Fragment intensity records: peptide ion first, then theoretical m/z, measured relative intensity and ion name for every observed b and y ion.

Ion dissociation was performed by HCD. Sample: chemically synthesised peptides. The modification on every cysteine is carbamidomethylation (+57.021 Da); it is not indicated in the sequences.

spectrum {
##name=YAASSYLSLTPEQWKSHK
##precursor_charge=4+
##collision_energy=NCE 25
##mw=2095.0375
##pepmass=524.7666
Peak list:
147.11 2 y1
235.11 11 b2
284.17 1 y2
306.14 3 b3
347.18 2 y8 3+
371.20 3 y3
380.86 4 y9 3+
393.18 2 b4
407.22 1 y6 2+
418.56 1 y10 3+
447.57 1 y11 3+
471.74 2 y7 2+
480.21 7 b5
485.26 3 y12 3+
499.30 1 y4
520.27 80 y8 2+
570.79 68 y9 2+
621.32 2 y16 3+
627.34 28 y10 2+
643.27 22 b6
670.85 100 y11 2+
685.38 2 y5
727.39 13 y12 2+
756.36 4 b7
808.93 1 y13 2+
813.44 2 y6
843.39 1 b8
852.44 2 y14 2+
895.96 1 y15 2+
942.48 2 y7
956.47 1 b9
1039.53 11 y8
1057.52 1 b10
1140.58 2 y9
}

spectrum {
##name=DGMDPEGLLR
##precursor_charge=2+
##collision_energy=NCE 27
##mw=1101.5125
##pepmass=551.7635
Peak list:
173.06 5 b2
175.12 5 y1
288.20 7 y2
304.10 15 b3
342.71 29 y6 2+
400.22 7 y7 2+
401.29 3 y3
419.12 24 b4
458.31 8 y4
465.74 3 y8 2+
516.18 1 b5
587.35 5 y5
645.22 1 b6
684.40 100 y6
799.43 42 y7
815.32 1 b8
928.41 1 b9
930.47 2 y8
987.49 1 y9
}

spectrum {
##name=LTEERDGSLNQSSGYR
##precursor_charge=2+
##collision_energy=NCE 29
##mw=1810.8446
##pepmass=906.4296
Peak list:
175.12 21 y1
215.14 5 b2
338.18 1 y2
395.20 6 y3
473.22 2 b4
482.24 8 y4
569.27 8 y5
622.30 2 b11 2+
629.33 9 b5
670.32 47 y12 2+
697.33 6 y6
734.84 100 y13 2+
744.35 55 b6
799.36 5 y14 2+
801.37 2 b7
811.37 13 y7
849.89 4 y15 2+
888.41 12 b8
924.45 6 y8
1001.49 9 b9
1011.49 5 y9
1068.51 67 y10
1115.53 7 b10
1183.53 24 y11
1243.59 8 b11
1330.62 3 b12
1417.66 3 b13
1474.68 6 b14
1637.74 10 b15
}

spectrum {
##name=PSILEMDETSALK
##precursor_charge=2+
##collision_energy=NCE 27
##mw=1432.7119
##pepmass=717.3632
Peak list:
147.11 11 y1
185.09 44 b2
260.20 8 y2
298.18 64 b3
331.23 5 y3
411.26 28 b4
418.27 8 y4
519.31 10 y5
540.30 23 b5
568.78 2 y10 2+
625.32 4 y11 2+
648.36 12 y6
668.84 1 y12 2+
671.34 7 b6
763.38 29 y7
786.37 6 b7
894.42 67 y8
915.41 3 b8
1016.46 2 b9
1023.47 100 y9
1103.49 2 b10
1136.55 81 y10
1174.53 3 b11
1249.63 29 y11
1287.61 3 b12
1336.67 23 y12
}

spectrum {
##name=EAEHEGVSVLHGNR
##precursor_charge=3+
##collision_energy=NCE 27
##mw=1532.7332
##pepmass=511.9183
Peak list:
175.12 5 y1
201.09 9 b2
242.12 58 y4 2+
289.16 2 y2
298.67 31 y5 2+
327.13 1 b6 2+
330.13 3 b3
346.18 54 y3
348.20 8 y6 2+
391.72 15 y7 2+
420.18 4 b8 2+
441.25 3 y8 2+
467.19 7 b4
469.76 28 y9 2+
483.24 100 y4
526.26 3 b10 2+
534.28 30 y10 2+
594.79 12 b11 2+
596.23 7 b5
596.33 34 y5
602.81 41 y11 2+
623.30 2 b12 2+
653.25 4 b6
667.33 16 y12 2+
680.32 3 b13 2+
695.39 6 y6
702.85 2 y13 2+
752.32 9 b7
782.43 6 y7
839.35 14 b8
938.42 14 b9
1051.51 16 b10
1067.56 1 y10
}

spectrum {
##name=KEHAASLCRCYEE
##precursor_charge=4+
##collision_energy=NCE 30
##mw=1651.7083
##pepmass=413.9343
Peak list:
148.06 100 y1
198.11 4 b3 2+
233.62 13 b4 2+
258.14 2 b2
269.14 26 b5 2+
277.10 2 y2
312.66 22 b6 2+
351.85 8 b9 3+
369.20 18 b7 2+
395.20 22 b3
405.19 56 b10 3+
449.22 4 b8 2+
459.54 4 b11 3+
466.24 14 b4
502.56 2 b12 3+
527.27 10 b9 2+
537.28 9 b5
607.28 70 b10 2+
624.31 16 b6
688.81 29 b11 2+
737.39 2 b7
753.33 1 b12 2+
}

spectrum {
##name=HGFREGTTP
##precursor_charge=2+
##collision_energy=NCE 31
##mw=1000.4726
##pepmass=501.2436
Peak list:
116.07 75 y1
195.09 21 b2
217.12 14 y2
393.19 12 b7 2+
443.71 54 b8 2+
785.37 10 b7
807.40 25 y7
864.42 100 y8
886.42 23 b8
}

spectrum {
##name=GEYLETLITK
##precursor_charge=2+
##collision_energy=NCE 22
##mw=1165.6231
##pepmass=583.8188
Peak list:
147.11 7 y1
187.07 42 b2
248.16 19 y2
350.13 57 b3
361.24 12 y3
409.26 2 y7 2+
463.22 20 b4
474.33 9 y4
490.79 97 y8 2+
555.31 2 y9 2+
575.38 28 y5
592.26 9 b5
693.31 4 b6
704.42 100 y6
806.39 6 b7
817.50 77 y7
919.48 7 b8
980.57 76 y8
1020.52 4 b9
}

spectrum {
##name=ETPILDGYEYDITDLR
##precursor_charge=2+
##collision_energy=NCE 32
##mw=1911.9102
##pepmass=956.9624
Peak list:
175.12 14 y1
231.10 6 b2
288.20 89 y2
328.15 6 b3
403.23 4 y3
441.23 10 b4
504.28 14 y4
554.32 3 b5
617.36 33 y5
732.39 18 y6
736.85 3 y12 2+
841.92 21 y14 2+
889.43 1 b8
895.45 36 y7
1024.49 40 y8
1187.56 20 y9
1244.58 88 y10
1359.61 100 y11
1472.69 82 y12
1585.77 10 y13
1682.83 11 y14
}

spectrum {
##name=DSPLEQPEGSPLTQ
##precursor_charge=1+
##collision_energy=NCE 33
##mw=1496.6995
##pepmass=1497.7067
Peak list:
147.08 1 y1
248.12 11 y2
300.12 6 b3
413.20 15 b4
458.26 54 y4
542.25 22 b5
545.29 5 y5
670.30 24 b6
767.36 5 b7
828.41 100 y8
896.40 2 b8
953.42 4 b9
956.47 5 y9
1040.45 15 b10
1295.65 3 y12
}

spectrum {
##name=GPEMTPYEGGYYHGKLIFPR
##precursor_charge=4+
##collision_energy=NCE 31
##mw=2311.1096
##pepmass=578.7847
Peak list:
155.08 13 b2
175.12 6 y1
272.17 9 y2
284.12 23 b3
415.16 8 b4
419.24 11 y3
431.91 2 y10 3+
469.92 7 y12 3+
484.30 13 y8 2+
516.21 18 b5
532.32 5 y4
565.83 8 y9 2+
599.64 33 y15 3+
613.27 15 b6
633.32 11 y16 3+
645.41 6 y5
647.36 8 y10 2+
675.87 21 y11 2+
704.38 100 y12 2+
768.90 63 y13 2+
776.33 8 b7
830.52 16 y7
850.43 23 y14 2+
898.96 11 y15 2+
967.58 10 y8
}

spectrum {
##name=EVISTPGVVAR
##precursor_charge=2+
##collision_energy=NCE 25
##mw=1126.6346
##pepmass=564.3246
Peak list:
175.12 1 y1
229.12 38 b2
246.16 2 y2
299.69 10 y6 2+
342.20 11 b3
345.22 5 y3
350.21 5 y7 2+
393.73 1 y8 2+
429.23 3 b4
444.29 1 y4
450.27 4 y9 2+
499.80 1 y10 2+
501.31 4 y5
530.28 1 b5
598.37 100 y6
699.41 21 y7
783.42 1 b8
786.45 61 y8
882.49 1 b9
899.53 37 y9
}

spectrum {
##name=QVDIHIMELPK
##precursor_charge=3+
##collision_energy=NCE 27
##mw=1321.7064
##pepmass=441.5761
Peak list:
147.11 13 y1
228.13 1 b2
244.17 61 y2
357.25 11 y3
365.71 1 y6 2+
434.24 72 y7 2+
486.29 15 y4
490.78 39 y8 2+
540.28 1 b9 2+
548.30 100 y9 2+
588.81 1 b10 2+
593.30 2 b5
597.83 12 y10 2+
617.33 42 y5
730.42 37 y6
867.48 11 y7
966.47 1 b8
}

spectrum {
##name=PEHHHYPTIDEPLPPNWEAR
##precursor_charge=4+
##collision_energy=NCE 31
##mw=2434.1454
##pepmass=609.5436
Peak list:
175.12 9 y1
227.10 7 b2
246.16 9 y2
364.16 2 b3
386.69 15 y6 2+
435.22 100 y7 2+
485.22 2 b12 3+
500.23 6 b8 2+
501.22 3 b4
556.77 3 b9 2+
561.28 5 y4
604.81 2 y10 2+
614.28 39 b10 2+
638.28 3 b5
675.32 9 y5
678.80 50 b11 2+
727.33 18 b12 2+
772.37 37 y6
783.87 12 b13 2+
801.34 19 b6
869.43 44 y7
}